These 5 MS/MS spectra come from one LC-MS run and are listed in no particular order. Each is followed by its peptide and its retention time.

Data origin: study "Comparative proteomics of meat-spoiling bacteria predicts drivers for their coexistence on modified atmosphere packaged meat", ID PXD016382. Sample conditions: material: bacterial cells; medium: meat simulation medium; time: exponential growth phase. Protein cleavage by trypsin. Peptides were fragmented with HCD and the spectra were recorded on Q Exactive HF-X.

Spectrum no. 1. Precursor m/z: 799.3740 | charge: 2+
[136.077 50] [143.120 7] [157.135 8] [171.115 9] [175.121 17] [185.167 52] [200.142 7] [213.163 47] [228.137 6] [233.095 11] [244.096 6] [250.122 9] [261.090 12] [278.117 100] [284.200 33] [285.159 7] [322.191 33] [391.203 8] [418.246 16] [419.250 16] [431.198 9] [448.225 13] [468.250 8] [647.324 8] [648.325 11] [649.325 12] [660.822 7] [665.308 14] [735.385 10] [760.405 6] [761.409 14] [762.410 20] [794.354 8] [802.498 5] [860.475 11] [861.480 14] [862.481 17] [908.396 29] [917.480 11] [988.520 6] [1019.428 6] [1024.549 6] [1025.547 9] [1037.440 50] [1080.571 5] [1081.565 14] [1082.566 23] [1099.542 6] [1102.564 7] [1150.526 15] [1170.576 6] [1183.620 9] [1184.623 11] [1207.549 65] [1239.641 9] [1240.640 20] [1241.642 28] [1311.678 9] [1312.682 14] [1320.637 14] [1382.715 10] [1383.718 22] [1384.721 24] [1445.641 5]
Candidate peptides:
  YNIGIENENNDFR, 0.99
Annotation:
  175.121 y(1)
  322.191 y(2)
  665.308 y(5)
  794.354 y(6)
  908.396 y(7)
  1037.440 y(8)
  1150.526 y(9)
  1207.549 y(10)
  1320.637 y(11)
  660.822 y(11)++
  278.117 b(2)
  391.203 b(3)
  448.225 b(4)
  1019.428 y(8)-H2O
  261.090 b(2)-NH3
  431.198 b(4)-NH3
  250.122 a(2)
  143.120 int(IG-CO)
  171.115 int(IG)
  200.142 int(NI-CO)
  228.137 int(NI)
  244.096 int(EN)
  284.200 int(IGI)
  285.159 int(NIG)
  136.077 imm(Y)
Eluted at 44.5 min

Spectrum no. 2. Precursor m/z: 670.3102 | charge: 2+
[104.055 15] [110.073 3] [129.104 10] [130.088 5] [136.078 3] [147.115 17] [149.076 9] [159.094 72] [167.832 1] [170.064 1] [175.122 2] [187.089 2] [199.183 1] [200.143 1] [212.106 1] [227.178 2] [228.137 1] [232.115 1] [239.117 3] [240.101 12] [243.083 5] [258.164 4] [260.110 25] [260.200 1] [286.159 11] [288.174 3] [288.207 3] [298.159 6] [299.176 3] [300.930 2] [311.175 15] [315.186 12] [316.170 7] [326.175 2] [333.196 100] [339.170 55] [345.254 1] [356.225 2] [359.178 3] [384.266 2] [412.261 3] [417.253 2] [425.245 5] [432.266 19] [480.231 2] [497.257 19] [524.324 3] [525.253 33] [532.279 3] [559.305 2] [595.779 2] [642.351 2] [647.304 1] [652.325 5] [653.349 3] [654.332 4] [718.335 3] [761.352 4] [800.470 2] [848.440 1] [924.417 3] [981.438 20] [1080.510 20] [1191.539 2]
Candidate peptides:
  MQVGYNDDEIR, 0.99
Annotation:
  175.122 y(1)
  288.207 y(2)
  417.253 y(3)
  532.279 y(4)
  647.304 y(5)
  761.352 y(6)
  924.417 y(7)
  981.438 y(8)
  1080.510 y(9)
  260.110 b(2)
  359.178 b(3)
  1191.539 y(10)-NH3
  595.779 y(10)-H2O++
  243.083 b(2)-NH3
  232.115 a(2)
  104.055 imm(M)
  136.078 imm(Y)
Eluted at 38.7 min

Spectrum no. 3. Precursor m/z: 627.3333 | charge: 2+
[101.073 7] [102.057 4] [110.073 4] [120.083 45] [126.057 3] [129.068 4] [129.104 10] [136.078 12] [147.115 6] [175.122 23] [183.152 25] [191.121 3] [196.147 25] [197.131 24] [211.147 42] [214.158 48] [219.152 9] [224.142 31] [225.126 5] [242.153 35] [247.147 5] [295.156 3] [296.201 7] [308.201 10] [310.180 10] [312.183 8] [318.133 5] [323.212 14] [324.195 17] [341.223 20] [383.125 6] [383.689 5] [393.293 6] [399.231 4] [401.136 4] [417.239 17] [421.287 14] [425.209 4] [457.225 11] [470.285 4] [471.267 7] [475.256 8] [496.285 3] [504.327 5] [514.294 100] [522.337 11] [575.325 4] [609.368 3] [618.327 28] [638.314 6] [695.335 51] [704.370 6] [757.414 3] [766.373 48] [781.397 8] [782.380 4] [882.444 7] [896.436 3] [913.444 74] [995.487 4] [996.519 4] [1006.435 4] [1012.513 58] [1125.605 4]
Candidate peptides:
  QLVFAGYYHR, 0.99
Annotation:
  175.122 y(1)
  312.183 y(2)
  638.314 y(4)
  695.335 y(5)
  766.373 y(6)
  383.689 y(6)++
  913.444 y(7)
  457.225 y(7)++
  1012.513 y(8)
  1125.605 y(9)
  242.153 b(2)
  341.223 b(3)
  295.156 y(2)-NH3
  995.487 y(8)-NH3
  224.142 b(2)-H2O
  225.126 b(2)-NH3
  323.212 b(3)-H2O
  324.195 b(3)-NH3
  470.285 b(4)-H2O
  471.267 b(4)-NH3
  101.073 a(1)
  214.158 a(2)
  618.327 prec-H2O++
  129.068 int(AG)
  219.152 int(VF-CO)
  247.147 int(VF)
  110.073 imm(H)
  120.083 imm(F)
  136.078 imm(Y)
Eluted at 43.5 min

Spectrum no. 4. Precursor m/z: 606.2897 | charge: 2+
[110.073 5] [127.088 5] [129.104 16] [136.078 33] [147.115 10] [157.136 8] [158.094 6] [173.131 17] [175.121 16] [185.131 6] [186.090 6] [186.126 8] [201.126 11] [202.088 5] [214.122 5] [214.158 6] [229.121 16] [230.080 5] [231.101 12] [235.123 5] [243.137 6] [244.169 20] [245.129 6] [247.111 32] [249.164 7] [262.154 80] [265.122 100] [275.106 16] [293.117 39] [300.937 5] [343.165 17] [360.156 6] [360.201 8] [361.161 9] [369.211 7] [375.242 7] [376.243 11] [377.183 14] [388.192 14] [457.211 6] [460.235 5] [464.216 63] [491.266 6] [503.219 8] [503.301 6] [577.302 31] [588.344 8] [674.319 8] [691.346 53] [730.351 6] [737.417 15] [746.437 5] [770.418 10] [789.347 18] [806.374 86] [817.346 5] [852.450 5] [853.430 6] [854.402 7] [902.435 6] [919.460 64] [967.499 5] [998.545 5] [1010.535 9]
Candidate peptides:
  EYLDNLSDSR, 0.99
Annotation:
  175.121 y(1)
  262.154 y(2)
  377.183 y(3)
  464.216 y(4)
  577.302 y(5)
  691.346 y(6)
  806.374 y(7)
  919.460 y(8)
  460.235 y(8)++
  293.117 b(2)
  158.094 y(1)-NH3
  245.129 y(2)-NH3
  360.156 y(3)-NH3
  674.319 y(6)-NH3
  789.347 y(7)-NH3
  902.435 y(8)-NH3
  275.106 b(2)-H2O
  388.192 b(3)-H2O
  503.219 b(4)-H2O
  730.351 b(6)-H2O
  265.122 a(2)
  173.131 int(LS-CO)
  201.126 int(LS)
  229.121 int(LD)
  230.080 int(DN)
  343.165 int(LDN)
  136.078 imm(Y)
Eluted at 39.5 min

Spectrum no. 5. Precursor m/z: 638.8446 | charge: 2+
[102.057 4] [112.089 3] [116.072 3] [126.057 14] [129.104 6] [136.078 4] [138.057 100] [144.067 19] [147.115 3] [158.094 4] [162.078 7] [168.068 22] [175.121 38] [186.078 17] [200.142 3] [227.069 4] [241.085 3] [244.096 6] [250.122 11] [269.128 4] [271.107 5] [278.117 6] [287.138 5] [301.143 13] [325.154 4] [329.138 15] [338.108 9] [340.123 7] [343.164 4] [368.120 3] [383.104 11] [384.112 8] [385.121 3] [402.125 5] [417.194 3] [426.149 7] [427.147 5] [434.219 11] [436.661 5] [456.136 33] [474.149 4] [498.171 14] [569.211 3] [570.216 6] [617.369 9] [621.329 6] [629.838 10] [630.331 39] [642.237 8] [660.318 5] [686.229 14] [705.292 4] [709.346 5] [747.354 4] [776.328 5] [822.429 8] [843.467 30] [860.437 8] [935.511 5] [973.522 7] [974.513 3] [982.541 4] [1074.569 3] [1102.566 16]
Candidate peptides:
  NYRPESIIER, 0.99
Annotation:
  175.121 y(1)
  617.369 y(5)
  843.467 y(7)
  278.117 b(2)
  434.219 b(3)
  660.318 b(5)
  747.354 b(6)
  860.437 b(7)
  973.522 b(8)
  1102.566 b(9)
  158.094 y(1)-NH3
  287.138 y(2)-NH3
  982.541 y(8)-NH3
  417.194 b(3)-NH3
  250.122 a(2)
  1074.569 a(9)
  629.838 prec-H2O++
  630.331 prec-NH3++
  102.057 imm(E)
  112.089 imm(R-NH3)
  136.078 imm(Y)
Eluted at 36.6 min